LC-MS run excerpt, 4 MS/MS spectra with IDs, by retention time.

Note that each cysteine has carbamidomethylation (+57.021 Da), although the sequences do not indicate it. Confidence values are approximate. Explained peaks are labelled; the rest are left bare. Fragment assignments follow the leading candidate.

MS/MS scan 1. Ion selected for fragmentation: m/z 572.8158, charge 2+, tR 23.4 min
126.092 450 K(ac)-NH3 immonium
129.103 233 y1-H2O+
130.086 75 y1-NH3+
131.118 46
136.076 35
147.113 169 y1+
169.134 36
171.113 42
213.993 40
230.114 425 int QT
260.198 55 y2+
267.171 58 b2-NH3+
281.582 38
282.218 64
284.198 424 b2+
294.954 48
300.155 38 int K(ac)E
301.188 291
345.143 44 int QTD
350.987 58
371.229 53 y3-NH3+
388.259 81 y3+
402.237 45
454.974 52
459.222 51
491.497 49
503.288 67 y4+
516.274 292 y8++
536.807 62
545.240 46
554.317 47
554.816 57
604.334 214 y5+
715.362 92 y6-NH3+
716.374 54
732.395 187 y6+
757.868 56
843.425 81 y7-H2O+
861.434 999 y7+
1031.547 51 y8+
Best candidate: LK(ac)EQTDQLK, 95% / (ac)-LKEQTDQLK, 5%
Explained intensity: 77%
Taxon: Homo sapiens
Order taken from the database: none

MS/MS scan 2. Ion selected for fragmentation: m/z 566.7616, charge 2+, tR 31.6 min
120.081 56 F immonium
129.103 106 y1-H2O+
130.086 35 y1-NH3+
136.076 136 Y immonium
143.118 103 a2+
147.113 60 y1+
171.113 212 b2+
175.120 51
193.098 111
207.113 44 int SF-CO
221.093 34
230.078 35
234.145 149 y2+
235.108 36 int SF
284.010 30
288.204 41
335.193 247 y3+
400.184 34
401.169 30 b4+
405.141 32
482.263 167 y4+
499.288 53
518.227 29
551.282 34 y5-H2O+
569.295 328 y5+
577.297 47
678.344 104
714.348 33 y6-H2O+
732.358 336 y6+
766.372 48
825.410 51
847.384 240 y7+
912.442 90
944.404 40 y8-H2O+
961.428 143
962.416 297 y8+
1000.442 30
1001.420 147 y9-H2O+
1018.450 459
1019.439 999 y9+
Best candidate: IGN(deam)DYSFTSK, 90% / IGNDYSFTSK as its M+1 isotope, 5%
Explained intensity: 73%
Taxon: Homo sapiens
Order taken from the database: none

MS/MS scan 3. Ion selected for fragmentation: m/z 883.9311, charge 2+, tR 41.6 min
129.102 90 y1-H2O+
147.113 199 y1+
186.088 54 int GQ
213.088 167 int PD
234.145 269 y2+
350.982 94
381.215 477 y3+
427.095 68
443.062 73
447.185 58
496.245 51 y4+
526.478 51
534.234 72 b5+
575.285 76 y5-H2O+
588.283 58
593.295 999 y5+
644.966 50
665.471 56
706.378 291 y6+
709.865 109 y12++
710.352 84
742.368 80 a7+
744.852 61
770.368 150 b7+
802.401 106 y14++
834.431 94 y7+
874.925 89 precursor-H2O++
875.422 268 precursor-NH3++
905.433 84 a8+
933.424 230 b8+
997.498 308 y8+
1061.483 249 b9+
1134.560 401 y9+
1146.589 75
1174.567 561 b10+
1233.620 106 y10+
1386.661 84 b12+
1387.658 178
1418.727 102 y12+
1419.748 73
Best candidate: YGQGQVHYQLPDFSK, 99%
Explained intensity: 85%
Taxon: Homo sapiens
Order taken from the database: G2-Q3, G4-Q5

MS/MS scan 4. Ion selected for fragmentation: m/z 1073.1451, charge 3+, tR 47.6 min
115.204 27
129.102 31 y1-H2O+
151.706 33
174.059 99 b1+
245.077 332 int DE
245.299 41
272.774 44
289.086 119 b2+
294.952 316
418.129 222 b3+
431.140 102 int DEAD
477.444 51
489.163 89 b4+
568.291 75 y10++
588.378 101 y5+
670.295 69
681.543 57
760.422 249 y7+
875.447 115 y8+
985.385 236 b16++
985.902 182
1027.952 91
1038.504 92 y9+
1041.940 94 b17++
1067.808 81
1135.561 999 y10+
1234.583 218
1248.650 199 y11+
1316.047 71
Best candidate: (ac)-MDEADFSEHTTYKQEDLPYDGDLSQIK, 90%
Explained intensity: 71%
Taxon: Homo sapiens
Order taken from the database: D5-D16, G21-D22, L23-K27

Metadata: Sample origin: Homo sapiens. The sample was digested using trypsin. For these spectra the fragmentation method was HCD.